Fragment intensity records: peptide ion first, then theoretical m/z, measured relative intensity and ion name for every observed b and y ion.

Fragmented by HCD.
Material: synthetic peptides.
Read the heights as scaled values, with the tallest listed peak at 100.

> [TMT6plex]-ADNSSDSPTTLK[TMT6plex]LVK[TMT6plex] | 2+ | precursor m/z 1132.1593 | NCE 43
<pre>
    301.21(39) = b1
    376.28(59) = y1
    416.23(100) = b2
    475.34(22) = y2
    530.28(30) = b3
    588.43(23) = y3
    617.31(17) = b4
    704.34(14) = b5
    819.37(93) = b6
    906.40(28) = b7
    945.69(12) = y4
    1104.50(6) = b9
    1205.55(6) = b10
    1318.63(5) = b11
</pre>

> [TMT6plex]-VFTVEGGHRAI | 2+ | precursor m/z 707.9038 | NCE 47
<pre>
    132.10(4) = y1
    329.24(100) = b1
    359.24(18) = y3
    476.31(52) = b2
    496.30(13) = y4
    577.35(63) = b3
    610.34(48) = y6
    676.42(25) = b4
    739.38(9) = y7
    805.47(22) = b5
    838.45(7) = y8
    862.49(19) = b6
    919.51(22) = b7
    939.50(7) = y9
    1056.57(6) = b8
    1086.57(15) = y10
</pre>

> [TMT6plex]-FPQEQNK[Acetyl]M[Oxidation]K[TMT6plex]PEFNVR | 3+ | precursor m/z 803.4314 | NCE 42
<pre>
    175.12(51) = y1
    274.19(11) = y2
    377.24(100) = b1
    388.23(8) = y3
    474.29(5) = b2
    535.30(27) = y4
    559.83(7) = y7^2+
    572.30(1) = b7^2+
    602.35(14) = b3
    664.34(3) = y5
    731.39(12) = b4
    761.39(34) = y6
    859.45(7) = b5
    872.98(1) = b10^2+
    973.49(6) = b6
    1016.53(1) = y14^2+
    1118.65(3) = y7
    1143.60(3) = b7
</pre>

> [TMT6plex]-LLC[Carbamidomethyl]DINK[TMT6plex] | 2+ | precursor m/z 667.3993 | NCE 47
<pre>
    343.25(100) = b1
    376.28(32) = y1
    456.34(28) = b2
    490.32(25) = y2
    603.40(16) = y3
    616.37(7) = b3
    718.43(5) = y4
    731.40(45) = b4
    844.48(2) = b5
    878.46(5) = y5
    958.52(2) = b6
    991.54(3) = y6
</pre>

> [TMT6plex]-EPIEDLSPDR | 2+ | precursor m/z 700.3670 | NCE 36
<pre>
    175.12(65) = y1
    359.21(97) = b1
    387.20(12) = y3
    456.27(5) = b2
    474.23(9) = y4
    521.26(4) = y9^2+
    569.35(9) = b3
    587.31(100) = y5
    698.39(14) = b4
    702.34(17) = y6
    813.42(81) = b5
    831.38(10) = y7
    926.50(13) = b6
    944.47(4) = y8
    1013.54(22) = b7
    1041.52(95) = y9
    1225.61(20) = b9
</pre>

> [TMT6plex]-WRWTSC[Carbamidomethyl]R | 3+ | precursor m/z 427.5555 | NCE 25
<pre>
    175.12(80) = y1
    211.59(7) = y3^2+
    262.12(10) = y4^2+
    286.68(100) = b2^2+
    335.15(12) = y2
    355.16(6) = y5^2+
    379.72(7) = b3^2+
    416.25(24) = b1
    422.18(69) = y3
    430.24(11) = b4^2+
    433.21(7) = y6^2+
    473.76(37) = b5^2+
    523.23(84) = y4
    553.77(50) = b6^2+
    572.35(4) = b2
    709.31(61) = y5
</pre>

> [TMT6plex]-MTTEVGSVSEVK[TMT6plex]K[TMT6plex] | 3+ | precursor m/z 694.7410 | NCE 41
<pre>
    361.21(50) = b1
    376.28(100) = y1
    416.80(13) = y3^2+
    462.26(22) = b2
    524.84(18) = y5^2+
    563.31(20) = b3
    646.40(12) = y8^2+
    692.35(58) = b4
    695.94(6) = y9^2+
    733.53(17) = y2
    791.42(19) = b5
    810.98(7) = y11^2+
    832.60(11) = y3
    848.44(20) = b6
    861.51(14) = y12^2+
    935.47(23) = b7
    1048.68(16) = y5
    1234.78(9) = y7
    1250.61(7) = b10
    1291.80(14) = y8
</pre>

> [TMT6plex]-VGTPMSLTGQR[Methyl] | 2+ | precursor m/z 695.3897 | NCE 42
<pre>
    189.13(100) = y1
    317.19(5) = y2
    329.24(40) = b1
    374.21(7) = y3
    386.26(38) = b2
    475.26(7) = y4
    487.31(61) = b3
    588.35(6) = y5
    675.38(7) = y6
    715.40(19) = b5
    802.43(26) = b6
    806.42(4) = y7
    903.47(25) = y8
    915.52(7) = b7
    1061.54(17) = y10
</pre>